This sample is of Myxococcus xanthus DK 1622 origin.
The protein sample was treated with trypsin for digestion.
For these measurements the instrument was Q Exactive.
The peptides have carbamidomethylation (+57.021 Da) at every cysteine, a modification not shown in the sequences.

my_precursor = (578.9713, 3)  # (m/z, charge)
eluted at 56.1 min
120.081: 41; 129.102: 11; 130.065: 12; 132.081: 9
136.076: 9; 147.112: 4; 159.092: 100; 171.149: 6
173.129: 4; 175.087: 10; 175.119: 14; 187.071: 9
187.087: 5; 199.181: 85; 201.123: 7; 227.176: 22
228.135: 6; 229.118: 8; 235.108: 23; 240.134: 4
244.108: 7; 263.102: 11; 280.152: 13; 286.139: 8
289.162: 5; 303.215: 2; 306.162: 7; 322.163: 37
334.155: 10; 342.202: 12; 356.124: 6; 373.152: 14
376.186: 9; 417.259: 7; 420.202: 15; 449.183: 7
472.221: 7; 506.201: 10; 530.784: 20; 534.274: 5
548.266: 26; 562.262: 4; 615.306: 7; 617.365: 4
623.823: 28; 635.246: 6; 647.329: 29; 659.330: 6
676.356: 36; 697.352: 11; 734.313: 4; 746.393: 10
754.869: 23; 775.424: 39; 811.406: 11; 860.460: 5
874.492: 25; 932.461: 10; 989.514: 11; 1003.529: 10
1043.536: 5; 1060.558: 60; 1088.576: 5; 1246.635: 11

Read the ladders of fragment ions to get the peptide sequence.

Taking the precursor at m/z 578.9713 with its charge of 3+, we get a neutral mass of 1733.892 Da.

Starting from water plus a proton (19.018), the y series reads from the C-terminus:
y1 147.112: +128.094 = K
y2 303.215: +156.103 = R
y3 417.259: +114.044 = N
y5 676.356: +259.097 = a gap consistent with C(+57.02) + V, or M + Q
y6 775.424: +99.068 = V
y7 874.492: +99.068 = V
y8 1003.529: +129.037 = E
y9 1060.558: +57.029 = G
y10 1246.635: +186.077 = W
From: last y ion; to: whole peptide (MH+); difference: 488.26 = a gap, not read here

b series, read from the N-terminus, beginning at a proton (1.007):
b2 227.176: +226.169 = perhaps L/I + L/I
b3 342.202: +115.026 = D

Joining the ladders at b 342.202 and y 1246.635: 147.07 = F

So far the sequence reads <gap 226.169>DFWGEVV<gap 259.097>NRK, with masses in place of the unread parts.

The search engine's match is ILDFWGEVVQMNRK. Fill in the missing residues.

226.169 Da is IL, whose residues add up to 226.168.
259.097 Da is QM, whose residues add up to 259.099.
The peptide's calculated mass is 1733.892 Da.

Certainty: confident
Marked peaks: 120.081: imm. F, 129.102: y1-H2O+, 147.112: y1+, 159.092: imm. W, 187.071: int GE, 199.181: a2+, 201.123: int LD-CO, 227.176: b2+, 228.135: int VQ, 229.118: int LD, 235.108: int DF-CO, 244.108: int WG, 263.102: int DF, 286.139: int GEV, 303.215: y2+, 306.162: int FW-CO, 334.155: int FW, 342.202: b3+, 373.152: int WGE, 376.186: int LDF, 417.259: y3+, 449.183: int DFW, 472.221: int WGEV, 506.201: int DFWG, 530.784: y9++, 562.262: int LDFW, 615.306: y10-NH3++, 623.823: y10++, 659.330: y5-NH3+, 676.356: y5+, 697.352: y11++, 754.869: y12++, 775.424: y6+, 811.406: y13++, 874.492: y7+, 1003.529: y8+, 1043.536: y9-NH3+, 1060.558: y9+, 1246.635: y10+